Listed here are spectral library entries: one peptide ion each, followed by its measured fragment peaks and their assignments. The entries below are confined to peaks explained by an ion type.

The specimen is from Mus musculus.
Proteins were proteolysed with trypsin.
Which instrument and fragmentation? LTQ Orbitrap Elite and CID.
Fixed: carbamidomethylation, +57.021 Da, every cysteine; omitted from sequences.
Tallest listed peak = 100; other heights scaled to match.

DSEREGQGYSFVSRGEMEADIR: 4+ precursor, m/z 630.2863
(288.203, 34.4%) y2
(367.678, 3.9%) y6 2+
(393.159, 3.6%) b7-NH3 2+
(401.669, 9.7%) b7 2+
(403.229, 6.5%) y3
(430.179, 5.7%) b8 2+
(470.566, 7.0%) y12 3+
(474.266, 12.7%) y4
(499.577, 9.8%) y13 3+
(499.911, 10.8%) y13 3+ isotope
(502.706, 16.2%) b9-H2O 2+
(511.711, 43.7%) b9 2+
(538.761, 8.9%) y9 2+
(546.222, 15.9%) b10-H2O 2+
(553.932, 7.4%) y14 3+
(554.264, 8.4%) y14 3+ isotope
(555.226, 24.4%) b10 2+
(573.268, 8.9%) y10-H2O 2+
(582.276, 32.7%) y10 2+
(595.602, 10.3%) b16 3+
(603.307, 12.8%) y5
(619.758, 15.9%) b11-H2O 2+
(669.291, 4.8%) b12-H2O 2+
(678.293, 17.3%) b12 2+
(682.292, 10.3%) b18 3+
(682.627, 16.2%) b18 3+ isotope
(705.346, 51.5%) y12 2+
(705.976, 6.0%) b19 3+
(734.351, 11.4%) y6
(740.353, 3.7%) y13-NH3 2+
(744.311, 7.6%) b20 3+
(748.861, 100.0%) y13 2+
(772.691, 7.3%) y20 3+
(773.026, 11.6%) y20 3+ isotope
(799.860, 4.1%) b14 2+
(802.333, 9.7%) b7
(830.395, 9.8%) y14 2+
(849.899, 5.5%) y15-H2O 2+
(850.397, 6.5%) y15-NH3 2+
(858.903, 21.1%) y15 2+
(892.894, 20.2%) b16 2+
(958.420, 4.3%) b17 2+
(1022.420, 9.7%) b9
(1109.447, 3.9%) b10
Confidence: 99%

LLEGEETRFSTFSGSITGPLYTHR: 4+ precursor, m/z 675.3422
(199.181, 1.6%) a2
(227.175, 4.5%) b2
(356.217, 2.5%) b3
(393.715, 1.2%) y6 2+
(422.227, 1.2%) y7 2+
(464.740, 1.8%) b8 2+
(472.749, 1.3%) y8 2+
(538.272, 1.4%) b9 2+
(581.792, 3.1%) b10 2+
(601.319, 5.6%) y11 2+
(623.312, 1.6%) b11-H2O 2+
(632.310, 2.3%) b11 2+
(644.834, 6.7%) y12 2+
(653.314, 1.1%) b6-H2O
(705.850, 1.4%) b12 2+
(718.370, 5.6%) y13 2+
(718.870, 5.8%) y13 2+ isotope
(749.362, 3.6%) b13 2+
(762.707, 2.2%) y20 3+
(768.891, 4.2%) y14 2+
(769.395, 5.6%) y6-NH3
(781.716, 14.4%) y21 3+
(786.422, 2.9%) y6
(803.393, 1.3%) y15-H2O 2+
(812.400, 4.1%) y15 2+
(824.731, 58.6%) y22 3+
(825.064, 100.0%) y22 3+ isotope
(843.448, 2.7%) y7
(862.431, 4.9%) y23 3+
(885.940, 1.4%) y16 2+
(944.493, 2.4%) y8
Confidence: 99%

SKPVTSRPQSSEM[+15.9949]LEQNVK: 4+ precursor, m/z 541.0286
(216.135, 5.0%) b2
(243.134, 2.3%) LE internal
(300.161, 2.4%) y5-H2O 2+
(309.168, 3.9%) y5 2+
(360.224, 5.3%) y3
(365.708, 19.3%) y6 2+
(378.722, 1.9%) b7 2+
(428.889, 3.1%) b12 3+
(430.220, 5.3%) y7-H2O 2+
(439.226, 42.7%) y7 2+
(470.270, 1.5%) y4-H2O
(471.258, 2.7%) y4-NH3
(477.900, 70.9%) b13 3+
(488.283, 56.3%) y4
(491.276, 2.8%) b9 2+
(491.777, 2.8%) b9 2+ isotope
(495.233, 3.0%) y8-NH3 2+
(503.748, 3.7%) y8 2+
(515.596, 29.4%) b14 3+
(525.029, 17.8%) precursor-CH4SO 4+
(525.279, 24.5%) precursor-CH4SO 4+ isotope
(534.797, 5.0%) b10 2+
(558.610, 48.6%) b15 3+
(569.304, 2.1%) b11-H2O 2+
(578.311, 9.1%) b11 2+
(599.317, 3.6%) y5-H2O
(601.297, 4.6%) b16 3+
(617.325, 78.3%) y5
(633.827, 1.5%) b12-H2O 2+
(639.313, 5.9%) b17 3+
(642.831, 60.8%) b12 2+
(649.326, 23.1%) y17 3+
(672.333, 34.0%) b18 3+
(707.342, 5.7%) b13-H2O 2+
(716.347, 100.0%) b13 2+
(730.409, 65.7%) y6
(763.884, 2.4%) b14-H2O 2+
(772.890, 22.5%) b14 2+
(837.407, 3.4%) b15 2+
(877.448, 5.2%) y7
Confidence: 99%

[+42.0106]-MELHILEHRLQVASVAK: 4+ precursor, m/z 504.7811
(146.063, 1.3%) a1
(174.058, 5.8%) b1
(303.101, 2.4%) b2
(370.224, 2.2%) y10 3+
(370.559, 2.8%) y10 3+ isotope
(404.250, 1.6%) y4
(461.521, 4.0%) y16 4+
(461.769, 5.3%) y16 4+ isotope
(475.281, 1.3%) y5
(481.589, 1.2%) b11 3+
(488.627, 1.2%) y13 3+
(488.961, 1.3%) y13 3+ isotope
(500.531, 1.7%) precursor-NH3 4+
(534.314, 11.0%) y14 3+
(554.833, 6.9%) y10 2+
(572.008, 20.1%) y15 3+
(615.023, 100.0%) y16 3+
(619.352, 7.5%) y11 2+
(666.325, 2.8%) b5
(675.893, 2.9%) y12 2+
(732.434, 3.0%) y13 2+
(850.452, 1.4%) b14 2+
(899.987, 2.0%) b15 2+
(900.486, 2.4%) b15 2+ isotope
Confidence: 99%

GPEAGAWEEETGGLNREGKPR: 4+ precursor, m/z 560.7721
(201.087, 5.5%) EA internal
(256.130, 2.0%) a3
(259.092, 2.2%) EE internal
(284.124, 14.8%) b3
(327.168, 3.6%) a4
(337.152, 3.0%) b4-H2O
(355.161, 20.0%) b4
(394.169, 2.0%) b5-H2O
(395.555, 10.3%) y11 3+
(400.269, 3.0%) y3
(412.183, 5.0%) b5
(428.742, 2.3%) y7 2+
(438.567, 2.9%) y12 3+
(445.173, 2.5%) WEE internal
(465.210, 5.0%) b6-H2O
(481.583, 6.1%) y13 3+
(483.219, 13.9%) b6
(513.793, 12.6%) y9 2+
(524.597, 7.8%) y14 3+
(542.307, 43.2%) y10 2+
(546.516, 7.1%) y20 4+
(546.767, 11.7%) y20 4+ isotope
(586.623, 20.6%) y15 3+
(592.828, 36.9%) y11 2+
(610.303, 14.4%) y16 3+
(629.310, 100.0%) y17 3+
(648.340, 5.9%) y12-H2O 2+
(651.283, 3.6%) b7-H2O
(652.989, 75.1%) y18 3+
(657.351, 20.2%) y12 2+
(669.299, 10.5%) b7
(696.003, 48.7%) y19 3+
(712.869, 5.2%) y13-H2O 2+
(721.872, 17.2%) y13 2+
(777.393, 3.8%) y14-H2O 2+
(780.328, 2.1%) b8-H2O
(786.392, 6.3%) y14 2+
(786.894, 6.6%) y14 2+ isotope
(798.340, 7.2%) b8
(927.383, 5.6%) b9
(1056.424, 5.7%) b10
Confidence: 95%